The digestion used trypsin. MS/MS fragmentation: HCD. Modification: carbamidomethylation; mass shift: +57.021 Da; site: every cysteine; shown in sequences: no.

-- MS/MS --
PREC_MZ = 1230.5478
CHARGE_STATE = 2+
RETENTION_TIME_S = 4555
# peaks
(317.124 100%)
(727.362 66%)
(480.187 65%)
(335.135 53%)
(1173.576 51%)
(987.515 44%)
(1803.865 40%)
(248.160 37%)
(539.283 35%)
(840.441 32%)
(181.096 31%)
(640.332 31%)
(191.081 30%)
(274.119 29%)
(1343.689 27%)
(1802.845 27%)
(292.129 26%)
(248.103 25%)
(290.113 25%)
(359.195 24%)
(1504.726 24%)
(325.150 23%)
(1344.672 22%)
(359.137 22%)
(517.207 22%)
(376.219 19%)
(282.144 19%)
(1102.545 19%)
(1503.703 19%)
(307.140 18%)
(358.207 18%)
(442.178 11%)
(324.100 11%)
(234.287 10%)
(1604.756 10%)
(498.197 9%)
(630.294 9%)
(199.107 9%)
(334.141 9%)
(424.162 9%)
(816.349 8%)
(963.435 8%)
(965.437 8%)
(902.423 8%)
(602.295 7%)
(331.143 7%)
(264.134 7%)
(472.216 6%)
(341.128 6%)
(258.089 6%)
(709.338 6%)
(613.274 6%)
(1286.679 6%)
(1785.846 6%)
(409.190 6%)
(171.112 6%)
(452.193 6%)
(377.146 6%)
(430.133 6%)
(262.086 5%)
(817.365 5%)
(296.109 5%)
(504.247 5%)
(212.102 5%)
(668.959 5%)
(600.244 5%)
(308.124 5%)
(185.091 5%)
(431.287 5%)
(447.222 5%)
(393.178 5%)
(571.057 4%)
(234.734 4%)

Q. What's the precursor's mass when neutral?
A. 2459.081 Da, obtained as 2 × (m/z − 1.00728).

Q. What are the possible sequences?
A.
- [Carbamyl]-FGSYCPTTCGIADFLSTYQTK, 99%

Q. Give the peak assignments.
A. 171.112 int. GI, 181.096 int. PT-H2O, 191.081 b1, 199.107 int. PT, 248.103 b2, 248.160 y2, 258.089 int. CP, 262.086 int. TC, 264.134 int. YQ-CO, 290.113 int. GSY-H2O, 292.129 int. YQ, 296.109 int. YC-CO, 307.140 a3, 308.124 int. GSY, 317.124 b3-H2O, 324.100 int. YC, 331.143 int. CGI, 334.141 int. ADF, 335.135 b3, 341.128 int. CPT-H2O, 358.207 y3-H2O, 359.137 int. CPT, 359.195 y3-NH3, 376.219 y3, 393.178 int. TYQ, 447.222 int. IADF, 480.187 b4-H2O, 498.197 b4, 517.207 int. PTTCG, 539.283 y4, 630.294 int. PTTCGI, 640.332 y5, 727.362 y6, 840.441 y7, 987.515 y8, 1102.545 y9, 1173.576 y10, 1286.679 y11, 1343.689 y12, 1503.703 y13, 1604.756 y14, 1785.846 y16-NH3, 1802.845 y16

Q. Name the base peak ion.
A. Peak m/z 317.124 -> b3-H2O: the first 3 residues (FGS), charge 1+ after loss of water.

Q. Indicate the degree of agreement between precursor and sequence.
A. The m/z should be 1230.5460 in theory, so the error is +1.5 ppm.

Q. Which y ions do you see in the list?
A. y2, y3, y4, y5, y6, y7, y8, y9, y10, y11, y12, y13, y14 and y16.